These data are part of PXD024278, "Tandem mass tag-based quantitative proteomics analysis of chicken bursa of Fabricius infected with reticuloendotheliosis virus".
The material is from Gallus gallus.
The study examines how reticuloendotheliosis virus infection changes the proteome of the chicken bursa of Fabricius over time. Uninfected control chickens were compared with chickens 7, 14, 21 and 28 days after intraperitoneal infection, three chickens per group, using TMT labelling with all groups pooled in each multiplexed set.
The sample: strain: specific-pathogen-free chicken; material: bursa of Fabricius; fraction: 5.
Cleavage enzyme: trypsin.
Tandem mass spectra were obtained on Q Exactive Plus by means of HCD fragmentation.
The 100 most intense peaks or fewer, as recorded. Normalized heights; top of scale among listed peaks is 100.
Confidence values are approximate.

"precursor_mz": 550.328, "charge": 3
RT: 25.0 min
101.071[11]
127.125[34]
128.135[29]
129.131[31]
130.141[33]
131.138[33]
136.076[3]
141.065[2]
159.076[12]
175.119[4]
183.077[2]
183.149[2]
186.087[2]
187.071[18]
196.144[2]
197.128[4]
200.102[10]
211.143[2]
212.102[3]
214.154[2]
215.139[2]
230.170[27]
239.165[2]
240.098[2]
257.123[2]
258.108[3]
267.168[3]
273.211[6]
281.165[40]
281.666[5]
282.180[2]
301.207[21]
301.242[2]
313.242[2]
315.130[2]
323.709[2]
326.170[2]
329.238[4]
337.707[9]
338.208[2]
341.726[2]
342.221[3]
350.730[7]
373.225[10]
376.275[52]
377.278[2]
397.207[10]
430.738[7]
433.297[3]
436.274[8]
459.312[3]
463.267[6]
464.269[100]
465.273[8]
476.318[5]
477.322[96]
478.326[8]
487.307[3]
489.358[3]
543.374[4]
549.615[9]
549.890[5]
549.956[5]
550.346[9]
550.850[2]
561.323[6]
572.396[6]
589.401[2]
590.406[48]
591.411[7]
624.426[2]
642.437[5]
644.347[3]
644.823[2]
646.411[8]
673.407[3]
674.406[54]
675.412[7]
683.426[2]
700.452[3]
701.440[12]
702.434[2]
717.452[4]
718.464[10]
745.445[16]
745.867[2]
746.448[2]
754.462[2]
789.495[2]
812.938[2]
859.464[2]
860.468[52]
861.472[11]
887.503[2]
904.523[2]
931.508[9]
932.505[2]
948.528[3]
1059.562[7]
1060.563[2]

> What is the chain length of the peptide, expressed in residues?
11 residues.

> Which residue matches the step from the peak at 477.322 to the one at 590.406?
It works out to 113.084, which fits leucine or isoleucine (L/I) (residue mass 113.084).

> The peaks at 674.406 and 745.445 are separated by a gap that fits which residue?
The gap amounts to 71.039; the matching residue is alanine (A) at residue mass 71.037.

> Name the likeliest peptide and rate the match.
[TMT6plex]-AYPLADAQLTK[TMT6plex]
Est. probability: 99%
Alternatives: none

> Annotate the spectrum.
mz,ion
376.275,y1
477.322,y2
239.165,y2²⁺
590.406,y3
718.464,y4
789.495,y5
904.523,y6
301.207,b1
464.269,b2
561.323,b3
674.406,b4
745.445,b5
860.468,b6
931.508,b7
1059.562,b8
459.312,y2-H2O
572.396,y3-H2O
700.452,y4-H2O
701.440,y4-NH3
350.730,y4-H2O²⁺
887.503,y6-NH3
273.211,a1
436.274,a2
646.411,a4
717.452,a5
159.076,int AD-CO
183.149,int PL-CO
187.071,int AD
197.128,int LT-H2O
200.102,int AQ
211.143,int PL
215.139,int LT
258.108,int ADA
282.180,int PLA
315.130,int DAQ
397.207,int PLAD
101.071,Q immonium
136.076,Y immonium
230.170,cleaved tag
127.125,reporter ion
128.135,reporter ion
129.131,reporter ion
130.141,reporter ion
131.138,reporter ion
377.278,y1 isotope
465.273,b2 isotope
478.326,y2 isotope
591.411,y3 isotope
675.412,b4 isotope
746.448,b5 isotope
861.472,b6 isotope
932.505,b7 isotope
1060.563,b8 isotope

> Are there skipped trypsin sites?
There are none.

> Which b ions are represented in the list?
b1, b2, b3, b4, b5, b6, b7 and b8.

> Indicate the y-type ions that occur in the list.
y1, y2, y3, y4, y5 and y6.